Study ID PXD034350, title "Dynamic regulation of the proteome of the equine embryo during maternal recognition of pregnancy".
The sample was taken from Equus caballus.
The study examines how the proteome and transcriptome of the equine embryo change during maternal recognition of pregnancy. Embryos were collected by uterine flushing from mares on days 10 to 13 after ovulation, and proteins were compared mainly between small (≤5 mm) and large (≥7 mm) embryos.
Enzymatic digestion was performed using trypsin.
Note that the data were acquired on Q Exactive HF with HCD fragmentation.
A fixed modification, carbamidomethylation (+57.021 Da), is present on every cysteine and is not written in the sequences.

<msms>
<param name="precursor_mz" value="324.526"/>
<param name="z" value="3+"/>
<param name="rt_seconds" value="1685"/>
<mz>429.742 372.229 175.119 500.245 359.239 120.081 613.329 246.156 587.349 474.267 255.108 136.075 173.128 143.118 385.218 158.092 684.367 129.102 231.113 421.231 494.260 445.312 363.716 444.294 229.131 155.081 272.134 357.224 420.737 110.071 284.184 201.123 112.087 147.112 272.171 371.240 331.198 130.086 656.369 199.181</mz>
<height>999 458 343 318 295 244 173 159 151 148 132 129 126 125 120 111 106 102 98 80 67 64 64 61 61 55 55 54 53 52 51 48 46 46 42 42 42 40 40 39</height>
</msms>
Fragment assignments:
mz,ion
175.119,y1 +R
246.156,y2 +A
359.239,y3 +L
474.267,y4 +D
587.349,y5 +L
372.229,y6++ +R
429.742,y7++ +D
385.218,b3 +LDR
613.329,b5 +LD
158.092,y1-NH3
229.131,y2-NH3
420.737,y7-H2O++
421.231,y7-NH3++
201.123,a2
357.224,a3
272.134,internal-DR
500.245,internal-DRLD
112.087,immonium R-NH3
Peptide call: LDRLDLAR
Posterior probability: 99%
Formula: C41H74N14O13; Share of listed intensity explained: 68%; Bonds covered: 7 of 7; Species: Equus caballus; Order not shown by the fragments: none